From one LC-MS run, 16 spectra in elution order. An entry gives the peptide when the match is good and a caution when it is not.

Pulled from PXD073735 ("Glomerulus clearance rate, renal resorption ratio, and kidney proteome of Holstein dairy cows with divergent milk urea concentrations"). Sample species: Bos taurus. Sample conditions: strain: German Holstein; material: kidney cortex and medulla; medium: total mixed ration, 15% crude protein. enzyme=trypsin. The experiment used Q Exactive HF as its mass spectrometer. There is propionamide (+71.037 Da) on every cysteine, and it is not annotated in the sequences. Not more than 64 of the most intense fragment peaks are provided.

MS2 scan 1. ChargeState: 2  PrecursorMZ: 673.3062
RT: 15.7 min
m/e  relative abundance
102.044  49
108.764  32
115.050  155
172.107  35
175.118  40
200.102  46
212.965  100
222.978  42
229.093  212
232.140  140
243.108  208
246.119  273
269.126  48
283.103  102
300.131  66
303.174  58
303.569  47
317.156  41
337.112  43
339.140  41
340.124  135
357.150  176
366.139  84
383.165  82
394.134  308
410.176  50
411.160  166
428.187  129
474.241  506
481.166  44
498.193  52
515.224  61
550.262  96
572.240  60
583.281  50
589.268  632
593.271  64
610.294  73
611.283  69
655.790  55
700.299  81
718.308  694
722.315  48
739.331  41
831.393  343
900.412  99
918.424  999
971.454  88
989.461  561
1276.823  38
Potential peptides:
  GGNQASLEN[Deamidated]GNAGR (prob. 98%)
Formula: C51H84N20O23; Cleavages seen: 11 of 13; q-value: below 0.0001; Source protein: Superoxide dismutase [Cu-Zn] (SOD3, A0AAA9TFG3); Protein's organism: Bos taurus; Observed mass: 1344.598 Da; Stretches of unproven order: G10-N11
Ion assignments: b2 115.050, internal-QA-CO 172.107, y1 175.118, internal-QA 200.102, b3 229.093, y2 232.140, internal-NQ 243.108, internal-GNQ 300.131, y3 303.174, b4-H2O 339.140, b4-NH3 340.124, b4 357.150, b5-H2O 410.176, b5-NH3 411.160, b5 428.187, y5 474.241, b6-NH3 498.193, b6 515.224, y11-H2O(2+) 550.262, y6-NH3 572.240, y6 589.268, b7-H2O 610.294, b7-NH3 611.283, y7-H2O 700.299, y7 718.308, b8-H2O 739.331, y8 831.393, y9-H2O 900.412, y9 918.424, y10-H2O 971.454, y10 989.461

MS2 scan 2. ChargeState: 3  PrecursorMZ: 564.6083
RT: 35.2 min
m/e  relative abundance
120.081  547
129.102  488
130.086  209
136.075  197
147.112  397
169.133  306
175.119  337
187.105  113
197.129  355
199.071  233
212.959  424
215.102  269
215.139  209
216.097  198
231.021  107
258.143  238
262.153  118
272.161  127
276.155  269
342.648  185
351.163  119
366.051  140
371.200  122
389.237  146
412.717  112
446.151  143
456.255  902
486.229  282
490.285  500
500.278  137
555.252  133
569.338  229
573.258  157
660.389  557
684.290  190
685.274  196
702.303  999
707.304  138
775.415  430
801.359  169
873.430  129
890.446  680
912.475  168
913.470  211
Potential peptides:
  KNQDSEVDDGITLEK picked at isotope +1 (prob. 99%)
Formula: C69H115N19O30; Cleavages seen: 11 of 14; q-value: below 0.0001; Source protein: Voltage-dependent calcium channel protein TPC1 (TPCN1, A0A3Q1M854); Protein's organism: Bos taurus; Observed mass: 1690.803 Da (M+1 peak); Stretches of unproven order: K1-Q3, G10-I11
Ion assignments: y1-H2O 129.102, y1-NH3 130.086, y1 147.112, internal-VD-CO 187.105, internal-IT-H2O 197.129, internal-VD 215.102, internal-IT 215.139, y2-H2O 258.143, internal-GIT 272.161, y2 276.155, b6-H2O(2+) 342.648, b3 371.200, y3 389.237, b4 486.229, y4 490.285, b5-H2O 555.252, b5 573.258, y6 660.389, b6-H2O 684.290, b6-NH3 685.274, b6 702.303, y7 775.415, y8 890.446

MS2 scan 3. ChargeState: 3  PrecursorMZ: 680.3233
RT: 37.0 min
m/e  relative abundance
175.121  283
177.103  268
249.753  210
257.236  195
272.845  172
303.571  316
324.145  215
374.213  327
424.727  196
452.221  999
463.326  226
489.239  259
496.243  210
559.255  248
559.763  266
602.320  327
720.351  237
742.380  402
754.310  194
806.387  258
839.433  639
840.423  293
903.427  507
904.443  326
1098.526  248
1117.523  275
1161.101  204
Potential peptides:
  GFHQLHGVDGSPGM[Oxidation]LDQAR picked at isotope +1 (prob. 70%)
  GFHQLHGVDGSP[Oxidation]GMLDQAR picked at isotope +1 (prob. 20%)
Positional isomers that this scan does not fully resolve.
Source protein: Methyltransferase like 27 (METTL27, A0A3Q1LLI2); Protein's organism: Bos taurus; Observed mass: 2037.948 Da (M+1 peak)
Ion assignments for the first candidate: y1 175.121, a2 177.103, b3-H2O 324.145, y3 374.213, y8(2+) 452.221, y4 489.239, b9(2+) 496.243, b11-H2O(2+) 559.255, b11-NH3(2+) 559.763, y5 602.320, b6 720.351, y7-CH4SO 742.380, y7 806.387, y8-CH4SO 839.433, y8 903.427, b11-H2O 1117.523

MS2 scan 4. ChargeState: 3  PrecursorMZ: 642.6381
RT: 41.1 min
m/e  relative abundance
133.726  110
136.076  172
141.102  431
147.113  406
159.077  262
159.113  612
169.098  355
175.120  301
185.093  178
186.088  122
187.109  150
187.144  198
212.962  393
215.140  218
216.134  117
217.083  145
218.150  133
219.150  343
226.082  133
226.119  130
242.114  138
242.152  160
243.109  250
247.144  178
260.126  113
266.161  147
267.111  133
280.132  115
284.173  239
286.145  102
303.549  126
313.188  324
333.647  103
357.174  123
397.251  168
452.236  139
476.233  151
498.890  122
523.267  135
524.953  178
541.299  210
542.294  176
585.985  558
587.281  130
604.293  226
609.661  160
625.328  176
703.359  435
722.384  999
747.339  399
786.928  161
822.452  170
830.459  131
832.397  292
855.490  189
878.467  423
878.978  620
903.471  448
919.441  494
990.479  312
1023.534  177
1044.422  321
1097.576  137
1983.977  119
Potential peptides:
  SATLSSTESAASEVQEEAK picked at isotope +1 (prob. 99%)
Formula: C77H129N21O36; Cleavages seen: 10 of 18; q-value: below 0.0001; Source protein: A-kinase anchoring protein 12 (AKAP12, A0A3Q1MSB2); Protein's organism: Bos taurus; Observed mass: 1924.892 Da (M+1 peak); Stretches of unproven order: S1-A2, L4-A10
Ion assignments: y1 147.113, b2 159.077, y2 218.150, b3-H2O 242.114, b3 260.126, y4 476.233, y5 604.293, y6 703.359, y7 832.397, y8 919.441, y9 990.479

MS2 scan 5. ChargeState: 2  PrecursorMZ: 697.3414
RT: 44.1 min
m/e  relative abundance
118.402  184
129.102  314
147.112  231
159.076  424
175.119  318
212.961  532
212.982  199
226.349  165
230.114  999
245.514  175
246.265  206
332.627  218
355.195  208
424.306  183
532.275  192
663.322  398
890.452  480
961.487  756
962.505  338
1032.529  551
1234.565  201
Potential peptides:
  SAAMAANLMNSGVR picked at isotope +1 (prob. 99%)
Formula: C55H97N19O19S2; Cleavages seen: 7 of 13; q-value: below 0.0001; Source protein: 15-hydroxyprostaglandin dehydrogenase [NAD(+)] (HPGD, Q3T0C2); Protein's organism: Bos taurus; Observed mass: 1392.668 Da (M+1 peak); Stretches of unproven order: S1-A2, N7-L8, M9-V13
Ion assignments: b2 159.076, y1 175.119, b3 230.114, y6 663.322, y8 890.452, y9 961.487, y10 1032.529

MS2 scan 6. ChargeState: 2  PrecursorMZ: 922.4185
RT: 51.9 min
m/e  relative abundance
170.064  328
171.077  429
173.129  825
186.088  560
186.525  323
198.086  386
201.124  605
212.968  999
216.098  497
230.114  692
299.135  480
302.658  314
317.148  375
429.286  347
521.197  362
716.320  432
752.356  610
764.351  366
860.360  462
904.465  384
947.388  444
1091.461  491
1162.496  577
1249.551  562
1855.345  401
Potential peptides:
  GQYVHMGSSGSASTQSLF (prob. 90%)
Formula: C78H118N22O28S; Cleavages seen: 4 of 17; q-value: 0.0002; Source protein: Fructose-bisphosphate aldolase B (ALDOB, Q3T0S5); Protein's organism: Bos taurus; Observed mass: 1842.822 Da; Termini: one end was not made by the enzyme; Stretches of unproven order: G1-Q2, Y3-M6, G7-S11, S13-F18
Ion assignments: b2 186.088, internal-GSA-H2O 198.086, internal-GSA 216.098, internal-STQ-H2O 299.135, internal-STQ 317.148, b6 716.320, b11 1091.461, b12 1162.496

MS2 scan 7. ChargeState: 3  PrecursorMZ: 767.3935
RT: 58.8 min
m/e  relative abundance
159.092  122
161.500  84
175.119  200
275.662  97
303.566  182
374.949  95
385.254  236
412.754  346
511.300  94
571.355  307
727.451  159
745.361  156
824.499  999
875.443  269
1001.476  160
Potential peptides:
  NKPYVSWPSSGGSEP[Oxidation]GVAVPLR (prob. 30%)
Observed mass: 2299.159 Da
Ion assignments: imm W 159.092, y1 175.119, y3 385.254, y8(2+) 412.754, y8 824.499, b7 875.443

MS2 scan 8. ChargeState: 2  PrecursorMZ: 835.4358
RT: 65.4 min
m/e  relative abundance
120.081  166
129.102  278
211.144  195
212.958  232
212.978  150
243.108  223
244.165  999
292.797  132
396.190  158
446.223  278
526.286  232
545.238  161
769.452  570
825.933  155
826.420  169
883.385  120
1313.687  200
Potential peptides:
  KGSESAEGPGAGAKTPPK picked at isotope +1 (prob. 60%)
Observed mass: 1668.857 Da (M+1 peak)
Ion assignments: y1-H2O 129.102, y2 244.165, y8 769.452, precursor-H2O(2+) 825.933, precursor-NH3(2+) 826.420, b10-NH3 883.385

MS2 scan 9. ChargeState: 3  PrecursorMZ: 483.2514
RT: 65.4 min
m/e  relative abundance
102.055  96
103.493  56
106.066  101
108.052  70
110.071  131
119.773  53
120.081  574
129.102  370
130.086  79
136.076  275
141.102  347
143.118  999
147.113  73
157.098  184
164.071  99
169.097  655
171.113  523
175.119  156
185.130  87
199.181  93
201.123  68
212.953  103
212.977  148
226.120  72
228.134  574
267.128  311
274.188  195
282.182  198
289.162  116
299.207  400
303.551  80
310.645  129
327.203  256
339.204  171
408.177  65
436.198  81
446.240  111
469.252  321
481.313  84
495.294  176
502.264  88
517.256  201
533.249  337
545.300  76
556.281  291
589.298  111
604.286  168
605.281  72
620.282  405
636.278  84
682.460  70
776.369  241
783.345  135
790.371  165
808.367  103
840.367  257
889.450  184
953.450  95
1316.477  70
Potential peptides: no confident match
Observed mass: 1446.732 Da

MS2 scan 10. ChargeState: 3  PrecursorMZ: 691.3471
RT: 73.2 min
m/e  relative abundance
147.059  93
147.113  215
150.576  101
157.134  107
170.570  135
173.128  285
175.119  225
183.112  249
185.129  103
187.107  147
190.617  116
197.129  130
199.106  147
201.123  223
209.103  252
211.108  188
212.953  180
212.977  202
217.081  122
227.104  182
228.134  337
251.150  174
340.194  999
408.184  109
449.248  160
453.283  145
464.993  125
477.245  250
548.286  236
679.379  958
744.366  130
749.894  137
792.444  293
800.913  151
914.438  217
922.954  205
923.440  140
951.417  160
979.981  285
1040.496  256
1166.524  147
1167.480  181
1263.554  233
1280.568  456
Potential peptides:
  INEDIGHGDLSELPELHAL (prob. 99%)
Formula: C90H142N24O32; Cleavages seen: 9 of 18; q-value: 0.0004; Source protein: Peroxisomal acyl-coenzyme A oxidase 1 (ACOX1, Q3SZP5); Protein's organism: Bos taurus; Observed mass: 2071.019 Da; Termini: one end was not made by the enzyme; Stretches of unproven order: E3-D4, G6-D9, L10-E12, P14-E15, H17-L19
Ion assignments: internal-LS-CO 173.128, internal-LS-H2O 183.112, y2-H2O 185.129, internal-PE-CO 199.106, internal-LS 201.123, internal-HA 209.103, b2-NH3 211.108, internal-SE 217.081, internal-PE 227.104, b2 228.134, internal-LH 251.150, y3 340.194, y4 453.283, internal-PELH 477.245, internal-PELHA 548.286, y6 679.379, y14(2+) 744.366, y15(2+) 800.913, y17(2+) 922.954, b9 951.417, y18(2+) 979.981, b12-NH3 1263.554, b12 1280.568

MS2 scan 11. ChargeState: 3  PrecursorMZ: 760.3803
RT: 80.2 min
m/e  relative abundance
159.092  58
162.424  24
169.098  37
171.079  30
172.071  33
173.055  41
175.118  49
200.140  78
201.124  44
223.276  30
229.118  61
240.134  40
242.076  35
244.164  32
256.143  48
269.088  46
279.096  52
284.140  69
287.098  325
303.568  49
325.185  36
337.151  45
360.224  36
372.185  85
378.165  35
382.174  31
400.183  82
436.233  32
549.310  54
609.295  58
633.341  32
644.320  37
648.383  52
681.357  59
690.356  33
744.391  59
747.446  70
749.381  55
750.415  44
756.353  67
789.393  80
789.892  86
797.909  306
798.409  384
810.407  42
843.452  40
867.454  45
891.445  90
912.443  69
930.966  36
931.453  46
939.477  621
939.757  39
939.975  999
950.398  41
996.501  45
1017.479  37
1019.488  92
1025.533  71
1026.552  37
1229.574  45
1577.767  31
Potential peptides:
  NGDLPWPPLRNEFQYFQR picked at isotope +2 (prob. 90%)
Formula: C106H149N29O28; Cleavages seen: 8 of 17; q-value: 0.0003; Source protein: Dihydrofolate reductase (DHFR, P00376); Protein's organism: Bos taurus; Observed mass: 2278.119 Da (M+2 peak); Stretches of unproven order: N1-G2, P5-W6, P8-L9, R10-N11, E12-Q17
Ion assignments: imm W 159.092, b2 172.071, y1 175.118, b3-H2O 269.088, b3 287.098, a4 372.185, b4-H2O 382.174, b4 400.183, y9(2+) 644.320, y11(2+) 749.381, y12-NH3(2+) 789.393, y12-NH3(2+) 13C 789.892, y12(2+) 797.909, y12(2+) 13C 798.409, y14-NH3(2+) 930.966, y14(2+) 939.477, y14(2+) 13C 939.975, y7 1017.479, y12-NH3 1577.767

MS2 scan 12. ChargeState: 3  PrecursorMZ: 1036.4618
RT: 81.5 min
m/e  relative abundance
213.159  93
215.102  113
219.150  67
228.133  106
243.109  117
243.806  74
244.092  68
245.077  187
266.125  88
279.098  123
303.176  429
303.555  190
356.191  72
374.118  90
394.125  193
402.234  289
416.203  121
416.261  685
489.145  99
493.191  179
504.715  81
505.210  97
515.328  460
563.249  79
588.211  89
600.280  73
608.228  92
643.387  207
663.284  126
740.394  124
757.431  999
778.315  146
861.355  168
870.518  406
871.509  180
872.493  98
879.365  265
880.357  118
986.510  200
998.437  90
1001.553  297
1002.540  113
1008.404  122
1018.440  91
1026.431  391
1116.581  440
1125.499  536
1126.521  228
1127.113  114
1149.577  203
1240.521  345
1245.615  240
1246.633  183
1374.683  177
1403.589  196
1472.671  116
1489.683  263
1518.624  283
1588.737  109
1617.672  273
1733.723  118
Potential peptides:
  HQFSYDTFVDYDVDEEDMINQVLQR picked at isotope +1 (prob. 99%)
Formula: C136H196N34O48S; Cleavages seen: 20 of 24; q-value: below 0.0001; Source protein: E3 ubiquitin-protein ligase RNF114 (RNF114, Q4U5R4); Protein's organism: Bos taurus; Observed mass: 3106.364 Da (M+1 peak); Stretches of unproven order: H1-Q2, F3-Y5, Q24-R25
Ion assignments: internal-VL 213.159, internal-VD 215.102, internal-IN 228.133, internal-NQ 243.109, internal-DE 245.077, b2 266.125, internal-YD 279.098, y2 303.176, internal-INQ 356.191, internal-DEE 374.118, internal-DYD 394.125, y3 416.261, internal-DEED 489.145, internal-VDYD 493.191, b8-H2O(2+) 504.715, b8-NH3(2+) 505.210, y4 515.328, b9(2+) 563.249, y5 643.387, b5 663.284, y6-NH3 740.394, y6 757.431, b6 778.315, b7-H2O 861.355, y7 870.518, b7 879.365, a8 998.437, y8 1001.553, b8-H2O 1008.404, b8 1026.431, y9 1116.581, b9 1125.499, b10 1240.521, y10 1245.615, y11 1374.683, b11 1403.589, y12-NH3 1472.671, y12 1489.683, b12 1518.624, y13 1588.737, b13 1617.672

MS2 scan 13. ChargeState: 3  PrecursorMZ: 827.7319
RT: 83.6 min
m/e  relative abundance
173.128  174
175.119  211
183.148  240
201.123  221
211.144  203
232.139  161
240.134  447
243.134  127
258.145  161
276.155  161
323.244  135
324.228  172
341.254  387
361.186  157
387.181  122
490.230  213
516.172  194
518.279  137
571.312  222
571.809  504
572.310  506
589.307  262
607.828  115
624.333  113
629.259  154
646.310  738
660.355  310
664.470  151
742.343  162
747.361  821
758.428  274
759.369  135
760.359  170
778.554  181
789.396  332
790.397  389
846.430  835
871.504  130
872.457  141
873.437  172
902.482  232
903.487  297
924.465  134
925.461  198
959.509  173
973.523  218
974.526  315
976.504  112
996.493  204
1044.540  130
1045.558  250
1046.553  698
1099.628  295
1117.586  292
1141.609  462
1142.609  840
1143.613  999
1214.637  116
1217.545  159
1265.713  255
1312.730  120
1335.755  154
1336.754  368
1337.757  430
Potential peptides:
  QAADM[Oxidation]ILLDDN[Deamidated]FASIVTGVEEGR (prob. 70%)
  Q[Deamidated]AADM[Oxidation]ILLDDNFASIVTGVEEGR (prob. 15%)
  QAADM[Oxidation]ILLDDNFASIVTGVEEGR picked at isotope +1 (prob. 5%)
Observed mass: 2480.174 Da
Ion assignments for the first candidate: y1 175.119, y2 232.139, internal-VTG-H2O 240.134, internal-VTG 258.145, y3 361.186, y4 490.230, b5-NH3 516.172, b6-NH3 629.259, y6 646.310, b7-NH3 742.343, y7 747.361, b7 759.369, y8 846.430, b8 872.457, y9 959.509, y10 1046.553, y11 1117.586, b11 1217.545

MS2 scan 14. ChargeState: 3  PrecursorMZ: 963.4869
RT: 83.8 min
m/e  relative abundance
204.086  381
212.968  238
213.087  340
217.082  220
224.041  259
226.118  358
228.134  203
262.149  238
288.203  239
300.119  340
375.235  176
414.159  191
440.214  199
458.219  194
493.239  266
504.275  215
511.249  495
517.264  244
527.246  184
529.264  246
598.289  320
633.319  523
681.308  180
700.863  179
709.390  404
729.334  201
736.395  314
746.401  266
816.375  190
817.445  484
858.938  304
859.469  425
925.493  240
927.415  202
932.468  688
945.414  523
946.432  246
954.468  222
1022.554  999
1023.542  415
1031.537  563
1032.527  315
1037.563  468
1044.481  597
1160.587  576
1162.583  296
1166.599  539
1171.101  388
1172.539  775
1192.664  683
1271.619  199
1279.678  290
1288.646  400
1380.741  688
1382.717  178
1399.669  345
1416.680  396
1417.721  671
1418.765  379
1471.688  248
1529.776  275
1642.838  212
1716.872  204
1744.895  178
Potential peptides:
  SVTTSAPGSENLTLIQQEVDALEELSR picked at isotope +1 (prob. 95%)
Formula: C121H203N33O48; Cleavages seen: 14 of 26; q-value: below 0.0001; Observed mass: 2887.439 Da (M+1 peak); Stretches of unproven order: S1-A6, P7-T13, S26-R27
Ion assignments: internal-APG 226.118, y2 262.149, y3 375.235, b5-H2O 458.219, y4 504.275, b6-H2O 529.264, y5 633.319, y6 746.401, y7 817.445, y8 932.468, y9 1031.537, y10 1160.587, y21-NH3(2+) 1162.583, y21(2+) 1171.101, y11-NH3 1271.619, y11 1288.646, y12-NH3 1399.669, y12 1416.680, y13 1529.776, y14 1642.838

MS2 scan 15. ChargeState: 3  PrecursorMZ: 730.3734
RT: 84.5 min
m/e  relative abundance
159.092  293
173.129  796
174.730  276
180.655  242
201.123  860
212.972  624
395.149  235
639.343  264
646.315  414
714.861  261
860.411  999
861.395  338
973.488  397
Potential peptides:
  SLEGPLDLINYIDVAQQDGK picked at isotope +1 (prob. 45%)
  SLEGPLDLIN[Deamidated]YIDVAQQDGK (prob. 15%)
Deamidation and a 13C precursor both add about 1 Da.
Observed mass: 2188.098 Da (M+1 peak)
Ion assignments for the first candidate: a2 173.129, b2 201.123, y6 646.315, y8 860.411, y9 973.488

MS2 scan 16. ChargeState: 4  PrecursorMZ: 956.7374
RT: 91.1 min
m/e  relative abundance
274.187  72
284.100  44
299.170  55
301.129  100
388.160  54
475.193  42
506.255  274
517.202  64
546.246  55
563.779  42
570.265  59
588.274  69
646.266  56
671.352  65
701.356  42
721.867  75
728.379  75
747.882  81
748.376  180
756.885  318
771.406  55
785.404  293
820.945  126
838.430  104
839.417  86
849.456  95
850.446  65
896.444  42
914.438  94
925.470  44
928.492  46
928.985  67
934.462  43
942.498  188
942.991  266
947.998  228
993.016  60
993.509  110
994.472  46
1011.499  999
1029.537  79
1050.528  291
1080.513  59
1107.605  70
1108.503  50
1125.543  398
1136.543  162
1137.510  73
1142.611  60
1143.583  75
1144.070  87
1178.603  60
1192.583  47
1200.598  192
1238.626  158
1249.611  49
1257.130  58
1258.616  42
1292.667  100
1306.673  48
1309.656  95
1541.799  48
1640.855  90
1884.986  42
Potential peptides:
  YSHSIITNLLYHVVGWTDWNLALNPEGGPNWVR picked at isotope +2 (prob. 99%)
Formula: C178H257N47O48; Cleavages seen: 24 of 32; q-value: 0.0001; Source protein: Lysosomal acid glucosylceramidase (GBA1, Q2KHZ8); Protein's organism: Bos taurus; Observed mass: 3822.920 Da (M+2 peak); Stretches of unproven order: Y1-H3, T7-L9, Y11-H12, P29-W31, V32-R33
Ion assignments: y2 274.187, internal-NLA 299.170, internal-YH 301.129, b3 388.160, b4 475.193, y9(2+) 506.255, internal-TDWN 517.202, b5-H2O 570.265, b5 588.274, y5 671.352, b6 701.356, b12(2+) 721.867, y6 728.379, b13(2+) 771.406, y7 785.404, b14(2+) 820.945, b21(3+) 838.430, b15(2+) 849.456, y8-H2O 896.444, y8 914.438, b16(2+) 942.498, b17(2+) 993.016, y9-H2O 993.509, y9-NH3 994.472, y9 1011.499, b9 1029.537, b18(2+) 1050.528, y10-NH3 1108.503, y10 1125.543, b10 1142.611, b19(2+) 1143.583, b20(2+) 1200.598, y11 1238.626, b21(2+) 1257.130, b22(2+) 1292.667, y12 1309.656, b13 1541.799, b14 1640.855